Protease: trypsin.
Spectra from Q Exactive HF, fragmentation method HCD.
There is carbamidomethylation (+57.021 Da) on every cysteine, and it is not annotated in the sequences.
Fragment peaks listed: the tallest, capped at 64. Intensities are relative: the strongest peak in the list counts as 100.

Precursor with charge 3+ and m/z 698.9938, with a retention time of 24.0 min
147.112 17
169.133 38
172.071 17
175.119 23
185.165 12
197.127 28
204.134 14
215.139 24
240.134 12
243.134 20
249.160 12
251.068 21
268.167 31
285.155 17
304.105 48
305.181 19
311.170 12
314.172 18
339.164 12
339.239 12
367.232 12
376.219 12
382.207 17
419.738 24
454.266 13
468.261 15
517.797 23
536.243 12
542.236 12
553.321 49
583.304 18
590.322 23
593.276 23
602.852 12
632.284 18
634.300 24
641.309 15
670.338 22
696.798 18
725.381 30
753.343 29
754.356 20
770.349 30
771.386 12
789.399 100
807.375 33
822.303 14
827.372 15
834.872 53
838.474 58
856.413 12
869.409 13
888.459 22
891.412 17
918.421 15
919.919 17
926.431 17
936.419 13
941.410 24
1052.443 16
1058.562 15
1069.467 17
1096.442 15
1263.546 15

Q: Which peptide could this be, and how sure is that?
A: AANGLYIEGHQNGSFCATGK (99%)

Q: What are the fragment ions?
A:
147.112 → y1
204.134 → y2
305.181 → y3
376.219 → y4
536.243 → y5
770.349 → y7
827.372 → y8
941.410 → y9
1069.467 → y10
1263.546 → y12
632.284 → y12++
696.798 → y13++
753.343 → y14++
834.872 → y15++
891.412 → y16++
919.919 → y17++
1052.443 → y10-NH3
285.155 → int NGL
Looks chimeric with: HEFQVEMTCEGCSGAVTR/3 at m/z 699.96, with y1 175.119, b4 542.236, y6 590.322, y8 807.375, y9 936.419, y10 1096.442